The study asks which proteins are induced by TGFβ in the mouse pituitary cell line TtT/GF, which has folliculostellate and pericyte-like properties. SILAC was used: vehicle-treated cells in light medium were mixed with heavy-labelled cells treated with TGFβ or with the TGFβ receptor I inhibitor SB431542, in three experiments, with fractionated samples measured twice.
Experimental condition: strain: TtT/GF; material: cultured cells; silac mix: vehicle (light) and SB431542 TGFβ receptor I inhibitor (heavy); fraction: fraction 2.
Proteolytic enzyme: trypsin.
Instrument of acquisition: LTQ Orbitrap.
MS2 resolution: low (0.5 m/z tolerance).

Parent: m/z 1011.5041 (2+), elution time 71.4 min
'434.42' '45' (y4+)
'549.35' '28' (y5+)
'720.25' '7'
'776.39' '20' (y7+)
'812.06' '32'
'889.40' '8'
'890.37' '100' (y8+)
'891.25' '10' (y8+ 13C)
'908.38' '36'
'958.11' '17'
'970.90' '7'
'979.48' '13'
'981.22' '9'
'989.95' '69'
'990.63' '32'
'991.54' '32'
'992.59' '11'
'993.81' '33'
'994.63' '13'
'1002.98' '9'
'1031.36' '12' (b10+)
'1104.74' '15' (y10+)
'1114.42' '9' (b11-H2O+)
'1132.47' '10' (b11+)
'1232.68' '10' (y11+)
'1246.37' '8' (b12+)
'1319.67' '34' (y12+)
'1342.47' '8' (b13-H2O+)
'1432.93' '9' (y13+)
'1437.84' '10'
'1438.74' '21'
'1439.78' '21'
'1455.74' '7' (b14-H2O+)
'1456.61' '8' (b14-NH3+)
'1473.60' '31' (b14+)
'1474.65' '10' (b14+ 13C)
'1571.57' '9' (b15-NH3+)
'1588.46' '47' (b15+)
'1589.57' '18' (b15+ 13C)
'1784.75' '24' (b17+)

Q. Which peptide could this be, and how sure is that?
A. AC[+57.0215]ADATLSQITNNIDPVGR[+6.0201], very strong, 99%

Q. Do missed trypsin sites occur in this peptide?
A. No missed sites.

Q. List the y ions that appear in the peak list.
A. y4, y5, y7, y8, y10, y11, y12 and y13.

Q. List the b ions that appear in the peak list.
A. b10, b11, b12, b14, b15 and b17.

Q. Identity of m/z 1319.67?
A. At m/z 1319.67: y12+, corresponding to the last 12 residues (SQITNNIDPVGR), charge 1+.